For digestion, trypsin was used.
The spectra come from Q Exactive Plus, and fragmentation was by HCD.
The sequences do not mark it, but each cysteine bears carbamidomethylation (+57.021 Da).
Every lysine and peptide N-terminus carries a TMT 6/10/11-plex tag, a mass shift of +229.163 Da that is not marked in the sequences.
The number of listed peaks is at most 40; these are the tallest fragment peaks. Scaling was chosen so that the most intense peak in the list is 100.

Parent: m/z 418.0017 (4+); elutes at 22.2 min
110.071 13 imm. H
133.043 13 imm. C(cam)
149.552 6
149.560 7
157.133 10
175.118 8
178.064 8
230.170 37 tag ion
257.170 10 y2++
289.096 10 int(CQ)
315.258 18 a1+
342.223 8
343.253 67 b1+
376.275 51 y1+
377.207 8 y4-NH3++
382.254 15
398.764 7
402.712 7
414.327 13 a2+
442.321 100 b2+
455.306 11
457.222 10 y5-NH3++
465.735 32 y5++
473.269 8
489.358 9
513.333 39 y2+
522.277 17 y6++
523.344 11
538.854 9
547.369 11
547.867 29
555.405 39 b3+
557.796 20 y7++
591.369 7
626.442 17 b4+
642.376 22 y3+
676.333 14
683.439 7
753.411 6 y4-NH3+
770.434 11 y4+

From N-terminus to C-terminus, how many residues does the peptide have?
A total of 10 residues.

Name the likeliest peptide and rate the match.
LVIALCQEHK - 99%

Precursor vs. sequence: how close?
Compared with the calculated m/z (418.0022), the error amounts to -1.3 ppm.

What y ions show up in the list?
y1, y2, y3, y4, y5, y6 and y7.